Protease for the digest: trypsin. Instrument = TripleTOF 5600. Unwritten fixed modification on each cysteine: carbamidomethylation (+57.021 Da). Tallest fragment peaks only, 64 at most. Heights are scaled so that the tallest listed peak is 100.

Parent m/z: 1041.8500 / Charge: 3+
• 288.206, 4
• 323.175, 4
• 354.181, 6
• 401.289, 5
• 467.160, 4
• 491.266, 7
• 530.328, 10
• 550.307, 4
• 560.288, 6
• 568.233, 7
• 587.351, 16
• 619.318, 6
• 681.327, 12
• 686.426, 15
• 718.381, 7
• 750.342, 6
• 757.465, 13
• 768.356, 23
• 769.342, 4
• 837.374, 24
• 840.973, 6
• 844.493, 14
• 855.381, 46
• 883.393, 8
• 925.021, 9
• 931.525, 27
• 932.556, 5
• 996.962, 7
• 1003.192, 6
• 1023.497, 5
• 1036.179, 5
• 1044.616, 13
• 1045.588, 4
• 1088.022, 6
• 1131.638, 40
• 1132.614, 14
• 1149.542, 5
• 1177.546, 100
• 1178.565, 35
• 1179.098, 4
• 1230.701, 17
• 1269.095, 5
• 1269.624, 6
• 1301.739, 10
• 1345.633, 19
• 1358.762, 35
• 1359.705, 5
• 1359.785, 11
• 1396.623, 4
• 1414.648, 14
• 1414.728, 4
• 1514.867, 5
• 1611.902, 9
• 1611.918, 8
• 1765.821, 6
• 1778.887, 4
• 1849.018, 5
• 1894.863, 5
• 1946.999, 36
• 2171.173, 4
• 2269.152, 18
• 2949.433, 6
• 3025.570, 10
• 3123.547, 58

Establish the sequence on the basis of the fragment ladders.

A neutral mass of 3122.528 Da follows from the precursor at m/z 1041.8500 with charge 3+.

y series, C-terminal end first, starting from the mass of water plus a proton (19.018):
y2 288.206: +269.188 = perhaps L/I + R (order unknown)
y3 401.289: +113.083 = L/I
y4 530.328: +129.039 = E
y5 587.351: +57.023 = G
y6 686.426: +99.075 = V
y7 757.465: +71.039 = A
y8 844.493: +87.028 = S
y9 931.525: +87.032 = S
y10 1044.616: +113.091 = L/I
y11 1131.638: +87.022 = S
y12 1230.701: +99.063 = V
y13 1301.739: +71.038 = A
y14 1358.762: +57.023 = G
y(n) 1514.867: +156.105 = perhaps R, or G + V (order unknown)
y(n) 1611.902: +97.035 = P
y(n) 1778.887: +166.985 = S(+79.97)
y(n) 2269.152: +490.265 = a gap, left open
Subtracting the last y ion from MH+: 854.38 = a gap, left open

The b ions, taken from the N-terminus, build up from a proton (1.007):
b(n) 568.233: +567.226 = a gap, left open
b(n) 681.327: +113.094 = L/I
b(n) 768.356: +87.029 = S
b(n) 855.381: +87.025 = S
b(n) 1177.546: +322.165 = a gap, left open
b(n) 1345.633: +168.087 = perhaps A + P (order unknown)
b(n) 2949.433: +1603.800 = a gap, left open
From the last b ion to the whole peptide (MH+ - H2O): 156.09 = R

Given the precursor mass, the b ion at 2949.433 and the y ion at 288.206 break bonds that are 113.10 apart: L/I

These singly charged ions give only part of the sequence: [567.226]LSS[322.165][168.087]S[Phospho]P[156.105]GAVSLSSAVGELLR. L stands for leucine or isoleucine, which have the same mass.

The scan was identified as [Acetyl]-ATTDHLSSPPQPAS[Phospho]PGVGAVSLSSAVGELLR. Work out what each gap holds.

567.226 Da is [Acetyl]-ATTDH, whose residues add up to 567.229.
322.165 Da is PPQ, whose residues add up to 322.164.
168.087 Da is PA, whose residues add up to 168.090.
156.105 Da is GV, whose residues add up to 156.090.
Its calculated mass is 3122.529 Da, and the precursor gives 3122.528.

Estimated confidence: 99%
Marked peaks: 288.206 [y2]; 401.289 [y3]; 530.328 [y4]; 587.351 [y5]; 686.426 [y6]; 757.465 [y7]; 844.493 [y8]; 931.525 [y9]; 1044.616 [y10]; 1131.638 [y11]; 1230.701 [y12]; 1301.739 [y13]; 1358.762 [y14]; 1514.867 [y16]; 1611.902 [y17]; 1778.887 [y18]; 1946.999 [y20]; 2269.152 [y23]; 568.233 [b5]; 681.327 [b6]; 768.356 [b7]; 855.381 [b8]; 1177.546 [b11]; 1345.633 [b13]; 883.393 [b17++]; 996.962 [b20++]; 1269.095 [b26++]; 2949.433 [b30]; 840.973 [y18-H3PO4++]; 1849.018 [y20-H3PO4]; 925.021 [y20-H3PO4++]; 2171.173 [y23-H3PO4]; 750.342 [b7-H2O]; 837.374 [b8-H2O]; 1414.648 [b14-H3PO4]; 1088.022 [b22-H2O++]; 1036.179 [parent-NH3+++]; 3123.547 [parent]; 491.266 [int. PPQPA]